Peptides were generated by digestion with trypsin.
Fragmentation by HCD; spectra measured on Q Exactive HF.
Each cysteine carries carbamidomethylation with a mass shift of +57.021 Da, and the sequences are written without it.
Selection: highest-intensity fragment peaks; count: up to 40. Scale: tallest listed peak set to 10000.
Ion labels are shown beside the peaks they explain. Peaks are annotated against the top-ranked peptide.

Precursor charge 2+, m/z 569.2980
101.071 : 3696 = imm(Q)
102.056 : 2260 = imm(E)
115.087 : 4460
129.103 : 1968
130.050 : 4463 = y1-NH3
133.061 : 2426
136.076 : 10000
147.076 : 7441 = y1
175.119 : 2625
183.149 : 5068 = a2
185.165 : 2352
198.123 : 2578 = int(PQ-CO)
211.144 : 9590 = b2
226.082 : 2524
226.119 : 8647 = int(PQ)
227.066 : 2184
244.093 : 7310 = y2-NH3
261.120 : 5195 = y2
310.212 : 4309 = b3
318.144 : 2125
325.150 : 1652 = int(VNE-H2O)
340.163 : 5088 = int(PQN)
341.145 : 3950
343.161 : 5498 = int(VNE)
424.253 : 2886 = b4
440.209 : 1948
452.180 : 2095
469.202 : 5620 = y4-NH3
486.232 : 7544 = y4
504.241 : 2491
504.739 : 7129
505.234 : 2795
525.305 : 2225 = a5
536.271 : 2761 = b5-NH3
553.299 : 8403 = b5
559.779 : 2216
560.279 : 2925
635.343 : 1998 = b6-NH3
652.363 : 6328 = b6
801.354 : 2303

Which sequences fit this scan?
1. PLVNEVPQNQ, probability 0.99

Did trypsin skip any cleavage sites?
None.

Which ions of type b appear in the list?
b2, b3, b4, b5 and b6.

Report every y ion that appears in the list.
y1, y2 and y4.